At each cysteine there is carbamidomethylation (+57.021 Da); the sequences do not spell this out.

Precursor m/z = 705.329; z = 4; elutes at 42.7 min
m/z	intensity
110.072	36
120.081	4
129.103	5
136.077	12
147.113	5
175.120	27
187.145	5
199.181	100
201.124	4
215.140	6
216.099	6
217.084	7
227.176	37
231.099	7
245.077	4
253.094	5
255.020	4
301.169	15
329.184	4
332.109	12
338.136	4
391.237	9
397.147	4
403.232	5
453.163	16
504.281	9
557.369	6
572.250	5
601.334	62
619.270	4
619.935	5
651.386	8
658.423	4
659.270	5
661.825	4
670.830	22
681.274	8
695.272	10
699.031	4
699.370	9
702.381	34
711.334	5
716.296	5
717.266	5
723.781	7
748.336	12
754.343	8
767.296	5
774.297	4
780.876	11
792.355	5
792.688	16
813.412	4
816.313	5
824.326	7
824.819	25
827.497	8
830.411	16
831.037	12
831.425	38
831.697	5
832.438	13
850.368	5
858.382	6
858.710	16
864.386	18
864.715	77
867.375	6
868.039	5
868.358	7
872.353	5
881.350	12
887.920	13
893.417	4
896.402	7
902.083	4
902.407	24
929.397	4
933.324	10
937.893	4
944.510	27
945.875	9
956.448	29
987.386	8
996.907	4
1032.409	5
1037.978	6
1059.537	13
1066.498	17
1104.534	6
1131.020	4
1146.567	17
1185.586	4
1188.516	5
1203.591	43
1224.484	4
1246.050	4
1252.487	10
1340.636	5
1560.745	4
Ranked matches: {"ILTDDQ[+0.9840]GYHDVGYHGSDIETPTLDR": "99%"}
Modified residues: deamidation on Q6
Molecular formula: C121H180N32O46
Calculated monoisotopic mass: 2817.2729 Da
Matched intensity: 68%
Bond coverage: 22 of 24
Source protein: Arylsulfatase I (ARSI, Q5FYB1)
Residues: 52-76
Measured neutral mass: 2817.287 Da
Order taken from the database: G12-Y13, L23-D24
Matched peaks: 110.072 imm(H), 136.077 imm(Y), 175.120 y1, 187.145 internal LT-28, 199.181 a2, 215.140 internal LT, 217.084 internal TD, 227.176 b2, 231.099 internal ET, 245.077 internal DQ[+0.9840], 253.094 internal HD, 301.169 y5(2+), 332.109 internal TDD, 397.147 internal HGSD, 403.232 y3, 504.281 y4, 601.334 y5, 661.825 y12-18(2+), 670.830 y12(2+), 702.381 y6, 711.334 y19(3+), 754.343 y20(3+), 780.876 y14(2+), 792.688 y21(3+), 813.412 y7-18, 830.411 y15(2+), 831.037 y22(3+), 831.425 y7, 864.715 y23(3+), 887.920 y16(2+), 902.407 y24(3+), 929.397 b17-17(2+), 937.893 b17(2+), 944.510 y8, 956.448 y17(2+), 1037.978 y18(2+), 1059.537 y9, 1066.498 y19(2+), 1131.020 y20(2+), 1146.567 y10, 1185.586 y11-18, 1188.516 y21(2+), 1203.591 y11, 1246.050 y22(2+), 1340.636 y12, 1560.745 y14

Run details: The sample is from Homo sapiens. The fragmentation method was HCD.